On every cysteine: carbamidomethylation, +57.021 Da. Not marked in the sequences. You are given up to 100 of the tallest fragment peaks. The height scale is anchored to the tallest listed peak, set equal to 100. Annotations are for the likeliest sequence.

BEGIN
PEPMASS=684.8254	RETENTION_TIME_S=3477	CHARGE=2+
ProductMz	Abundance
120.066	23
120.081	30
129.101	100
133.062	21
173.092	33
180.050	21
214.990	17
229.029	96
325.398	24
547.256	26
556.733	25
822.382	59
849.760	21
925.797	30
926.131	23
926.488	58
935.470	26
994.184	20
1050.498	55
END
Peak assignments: y1 = 120.066, b5 = 547.256, b7 = 822.382, b8 = 935.470, b9 = 1050.498, y2-18 = 173.092, imm(F) = 120.081
Interpretation: KDGVM(ox)FQIDQAT
Match confidence: high
PTMs: oxidation on M5
Formula: C58H93N15O21S
Monoisotopic mass: 1367.6391 Da
Precursor mass error: -2.1 ppm
Bonds covered: 5 of 11
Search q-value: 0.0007
Protein match: Mammalian ependymin-related protein 1 (EPDR1, Q9UM22)
Species: Homo sapiens

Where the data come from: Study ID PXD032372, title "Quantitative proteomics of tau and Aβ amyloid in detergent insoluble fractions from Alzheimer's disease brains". Source organism: Homo sapiens. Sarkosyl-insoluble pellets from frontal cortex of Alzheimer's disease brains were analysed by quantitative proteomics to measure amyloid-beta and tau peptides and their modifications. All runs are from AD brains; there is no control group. Experimental condition: material: frontal cortex; clinical group: Alzheimer's disease. Protease for the digest: Lys-N. Spectra were recorded on Orbitrap Eclipse using HCD fragmentation.